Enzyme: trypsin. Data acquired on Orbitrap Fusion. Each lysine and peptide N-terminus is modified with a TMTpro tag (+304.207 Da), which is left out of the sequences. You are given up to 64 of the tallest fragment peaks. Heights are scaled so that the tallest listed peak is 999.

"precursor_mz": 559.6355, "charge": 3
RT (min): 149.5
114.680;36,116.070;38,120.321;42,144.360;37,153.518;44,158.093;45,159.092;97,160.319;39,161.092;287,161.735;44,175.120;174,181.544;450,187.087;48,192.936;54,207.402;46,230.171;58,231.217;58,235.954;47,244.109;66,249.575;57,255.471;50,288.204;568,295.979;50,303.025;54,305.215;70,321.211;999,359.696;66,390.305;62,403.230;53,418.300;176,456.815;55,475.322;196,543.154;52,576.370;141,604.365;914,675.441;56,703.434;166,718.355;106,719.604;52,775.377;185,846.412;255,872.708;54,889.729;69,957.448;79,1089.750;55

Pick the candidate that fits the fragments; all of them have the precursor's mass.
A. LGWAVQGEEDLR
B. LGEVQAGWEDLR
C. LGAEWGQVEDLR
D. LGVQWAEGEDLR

Chosen: B (LGEVQAGWEDLR).

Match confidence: very strong, 99%
Ions assigned: 158.09 y1-17 | 159.09 W immonium | 175.12 y1 | 244.11 int GW | 288.20 y2 | 305.22 whole tag | 390.31 a1 | 403.23 y3 | 418.30 b1 | 475.32 b2 | 576.37 a3 | 604.37 b3 | 675.44 a4 | 703.43 b4 | 718.36 y5 | 775.38 y6 | 846.41 y7 | 957.45 y8-17